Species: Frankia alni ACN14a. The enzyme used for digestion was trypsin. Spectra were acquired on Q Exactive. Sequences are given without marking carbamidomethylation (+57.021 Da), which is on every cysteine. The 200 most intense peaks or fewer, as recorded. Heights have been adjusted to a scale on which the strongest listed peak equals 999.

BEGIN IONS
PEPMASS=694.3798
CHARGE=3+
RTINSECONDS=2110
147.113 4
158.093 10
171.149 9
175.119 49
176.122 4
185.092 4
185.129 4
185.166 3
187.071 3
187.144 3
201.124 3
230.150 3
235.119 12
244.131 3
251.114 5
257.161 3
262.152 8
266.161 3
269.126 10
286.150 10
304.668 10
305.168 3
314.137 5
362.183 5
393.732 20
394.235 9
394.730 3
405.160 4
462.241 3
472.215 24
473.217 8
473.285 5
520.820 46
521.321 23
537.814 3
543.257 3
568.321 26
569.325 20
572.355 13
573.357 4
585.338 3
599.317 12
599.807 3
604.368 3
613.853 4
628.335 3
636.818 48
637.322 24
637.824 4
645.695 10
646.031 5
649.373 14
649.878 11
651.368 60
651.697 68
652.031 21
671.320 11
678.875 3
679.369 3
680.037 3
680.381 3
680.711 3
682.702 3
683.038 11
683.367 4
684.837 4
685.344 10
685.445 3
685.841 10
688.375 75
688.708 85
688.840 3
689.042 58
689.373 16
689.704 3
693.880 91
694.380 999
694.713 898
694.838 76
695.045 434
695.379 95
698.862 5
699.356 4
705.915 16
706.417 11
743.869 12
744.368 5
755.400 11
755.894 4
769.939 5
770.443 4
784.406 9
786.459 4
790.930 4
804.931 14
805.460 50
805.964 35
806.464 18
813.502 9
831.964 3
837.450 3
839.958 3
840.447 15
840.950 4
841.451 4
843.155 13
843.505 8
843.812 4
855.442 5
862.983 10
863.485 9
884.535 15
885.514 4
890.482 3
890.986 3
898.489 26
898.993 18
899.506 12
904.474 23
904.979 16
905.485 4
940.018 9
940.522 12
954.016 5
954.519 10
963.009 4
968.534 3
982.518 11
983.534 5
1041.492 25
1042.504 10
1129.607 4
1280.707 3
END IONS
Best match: ERADAQLAADRAQIVAQVR - almost certain
PTMs: none
Precursor error: +1.8 ppm
Explained intensity: 84%
Cleavages seen: 17 of 18
Source protein: ATP synthase subunit b (atpF, Q0RDB0)
Residues: 125-143
Precursor neutral mass: 2080.118 Da
Residues whose order the peaks leave open: A9-D10
Fragment assignments: 175.12 = y1 | 473.29 = y4 | 572.36 = y5 | 685.45 = y6 | 813.50 = y7 | 884.54 = y8 | 520.82 = y9(2+) | 613.85 = y11(2+) | 649.37 = y12(2+) | 705.92 = y13(2+) | 769.94 = y14(2+) | 805.46 = y15(2+) | 862.98 = y16(2+) | 898.49 = y17(2+) | 651.37 = y18(3+) | 286.15 = b2 | 472.22 = b4 | 543.26 = b5 | 671.32 = b6 | 784.41 = b7 | 855.44 = b8 | 1041.49 = b10 | 599.32 = b11(2+) | 698.86 = b13(2+) | 755.40 = b14(2+) | 804.93 = b15(2+) | 840.45 = b16(2+) | 904.47 = b17(2+) | 954.02 = b18(2+) | 158.09 = y1-NH3 | 257.16 = y2-NH3 | 1280.71 = y12-NH3 | 269.13 = b2-NH3 | 688.38 = p-H2O(3+) | 694.38 = p(3+) | 185.13 = int(LA) | 187.07 = int(AD) | 176.12 = y1 13C | 473.22 = b4 13C | 521.32 = y9(2+) 13C | 573.36 = y5 13C | 649.88 = y12(2+) 13C | 651.70 = y18(3+) 13C | 652.03 = y18(3+) 13C2 | 688.71 = p-H2O(3+) 13C | 689.04 = p-H2O(3+) 13C2 | 689.37 = p-H2O(3+) 13C3 | 694.71 = p(3+) 13C | 695.05 = p(3+) 13C2 | 695.38 = p(3+) 13C3 | 706.42 = y13(2+) 13C | 770.44 = y14(2+) 13C | 805.96 = y15(2+) 13C | 806.46 = y15(2+) 13C2 | 840.95 = b16(2+) 13C | 841.45 = b16(2+) 13C2 | 863.49 = y16(2+) 13C | 898.99 = y17(2+) 13C | 904.98 = b17(2+) 13C | 905.49 = b17(2+) 13C2 | 954.52 = b18(2+) 13C | 1042.50 = b10 13C